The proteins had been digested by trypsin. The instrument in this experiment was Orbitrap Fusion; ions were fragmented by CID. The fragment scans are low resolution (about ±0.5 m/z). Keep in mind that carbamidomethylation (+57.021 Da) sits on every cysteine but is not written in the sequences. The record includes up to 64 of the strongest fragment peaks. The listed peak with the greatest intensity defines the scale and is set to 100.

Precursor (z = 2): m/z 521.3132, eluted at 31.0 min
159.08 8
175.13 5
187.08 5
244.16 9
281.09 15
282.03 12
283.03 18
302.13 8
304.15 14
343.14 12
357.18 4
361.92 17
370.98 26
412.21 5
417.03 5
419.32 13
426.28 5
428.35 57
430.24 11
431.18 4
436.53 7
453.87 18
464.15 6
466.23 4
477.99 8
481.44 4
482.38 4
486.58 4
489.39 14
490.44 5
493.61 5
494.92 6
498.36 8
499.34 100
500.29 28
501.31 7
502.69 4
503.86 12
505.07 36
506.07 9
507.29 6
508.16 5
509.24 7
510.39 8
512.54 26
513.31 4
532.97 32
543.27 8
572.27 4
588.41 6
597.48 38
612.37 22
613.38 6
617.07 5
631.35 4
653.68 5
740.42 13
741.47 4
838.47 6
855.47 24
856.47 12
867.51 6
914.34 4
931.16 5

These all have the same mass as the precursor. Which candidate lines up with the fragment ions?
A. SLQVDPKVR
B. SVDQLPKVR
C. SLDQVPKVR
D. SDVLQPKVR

SVDQLPKVR (B). Matching b and y ions: 7 for A, 13 for B, 5 for C and 8 for D.

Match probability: 0.99
What each peak is: 159.08 = a2 | 175.13 = y1 | 187.08 = b2 | 302.13 = b3 | 370.98 = y6++ | 412.21 = b4-H2O | 419.32 = y7-H2O++ | 428.35 = y7++ | 430.24 = b4 | 499.34 = y4 | 500.29 = y4 13C | 512.54 = precursor-H2O++ | 543.27 = b5 | 612.37 = y5 | 613.38 = y5 13C | 740.42 = y6 | 741.47 = y6 13C | 838.47 = y7-NH3 | 855.47 = y7 | 856.47 = y7 13C | 867.51 = b8